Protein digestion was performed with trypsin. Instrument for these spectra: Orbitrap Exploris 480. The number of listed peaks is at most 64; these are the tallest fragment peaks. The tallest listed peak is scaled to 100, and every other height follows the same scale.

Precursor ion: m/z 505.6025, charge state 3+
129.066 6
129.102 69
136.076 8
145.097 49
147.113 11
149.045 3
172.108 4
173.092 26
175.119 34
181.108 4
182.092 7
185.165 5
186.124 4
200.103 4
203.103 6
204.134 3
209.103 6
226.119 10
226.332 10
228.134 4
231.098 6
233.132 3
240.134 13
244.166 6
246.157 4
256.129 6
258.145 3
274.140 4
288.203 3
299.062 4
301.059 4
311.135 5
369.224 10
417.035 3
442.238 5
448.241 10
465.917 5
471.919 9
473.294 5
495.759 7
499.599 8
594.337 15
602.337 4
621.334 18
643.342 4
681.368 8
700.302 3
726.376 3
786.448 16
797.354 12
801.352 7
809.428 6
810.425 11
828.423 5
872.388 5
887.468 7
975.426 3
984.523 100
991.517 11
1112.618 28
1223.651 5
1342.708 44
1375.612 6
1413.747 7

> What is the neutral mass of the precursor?
With 1.00728 as the proton mass, (m/z − 1.00728) × 3 = 1513.786 Da.

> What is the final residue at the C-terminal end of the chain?
R = arginine.

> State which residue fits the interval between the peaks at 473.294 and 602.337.
Gap of 129.043 observed, consistent with residue mass 129.043 for glutamate (E).

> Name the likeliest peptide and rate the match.
TATEKPGVEEAARR (very strong)

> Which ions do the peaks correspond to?
175.119 = y1 | 473.294 = y4 | 602.337 = y5 | 887.468 = y8 | 984.523 = y9 | 1112.618 = y10 | 621.334 = y11^2 | 1342.708 = y12 | 448.241 = y12^3 | 1413.747 = y13 | 471.919 = y13^3 | 173.092 = b2 | 274.140 = b3 | 1223.651 = y11-18 | 256.129 = b3-18 | 145.097 = a2 | 499.599 = precursor-18^3 | 203.103 = internal-TE-28 | 231.098 = internal-TE | 240.134 = internal-EK-18 | 258.145 = internal-EK
Probably co-isolated: QAQSPQPPR, 2+, precursor 504.76. Ions: 200.103 = b2 | 369.224 = y3 | 594.337 = y5 | 681.368 = y6 | 809.428 = y7